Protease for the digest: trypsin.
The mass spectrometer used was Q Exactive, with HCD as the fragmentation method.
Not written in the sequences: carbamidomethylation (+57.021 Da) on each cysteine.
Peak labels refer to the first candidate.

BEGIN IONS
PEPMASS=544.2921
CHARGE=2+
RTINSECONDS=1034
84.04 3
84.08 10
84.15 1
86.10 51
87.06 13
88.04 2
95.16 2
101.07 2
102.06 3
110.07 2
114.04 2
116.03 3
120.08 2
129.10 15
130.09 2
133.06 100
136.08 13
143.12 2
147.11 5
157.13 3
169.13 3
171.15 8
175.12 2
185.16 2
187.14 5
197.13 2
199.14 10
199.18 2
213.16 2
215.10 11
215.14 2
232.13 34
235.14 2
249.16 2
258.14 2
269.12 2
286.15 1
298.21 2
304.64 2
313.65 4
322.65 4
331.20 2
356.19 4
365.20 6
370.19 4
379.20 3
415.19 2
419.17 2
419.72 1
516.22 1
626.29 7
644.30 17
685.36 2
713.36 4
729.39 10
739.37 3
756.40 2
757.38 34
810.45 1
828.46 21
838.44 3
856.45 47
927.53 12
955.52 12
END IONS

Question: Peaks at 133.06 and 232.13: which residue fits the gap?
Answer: Here the gap is 99.07, a match for valine (V) with its residue mass of 99.07.

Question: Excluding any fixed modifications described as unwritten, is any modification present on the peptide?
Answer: No reportable modification.

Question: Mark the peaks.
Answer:
133.06 y1 +N
232.13 y2 +V
331.20 y3 +V
286.15 b2 +ER
415.19 b3 +E
644.30 b5 +QT
322.65 b5++
757.38 b6 +I
379.20 b6++
856.45 b7 +V
955.52 b8 +V
116.03 y1-NH3
215.10 y2-NH3
269.12 b2-NH3
626.29 b5-H2O
313.65 b5-H2O++
739.37 b6-H2O
370.19 b6-H2O++
838.44 b7-H2O
419.72 b7-H2O++
102.06 a1
729.39 a6
828.46 a7
927.53 a8
171.15 int(VV-CO)
185.16 int(IV-CO)
187.14 int(TI-CO)
197.13 int(TI-H2O)
199.14 int(VV)
213.16 int(IV)
215.14 int(TI)
84.04 imm E-H2O
86.10 imm L/I
87.06 imm N
101.07 imm Q

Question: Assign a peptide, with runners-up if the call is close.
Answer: EREQTIVVN 99%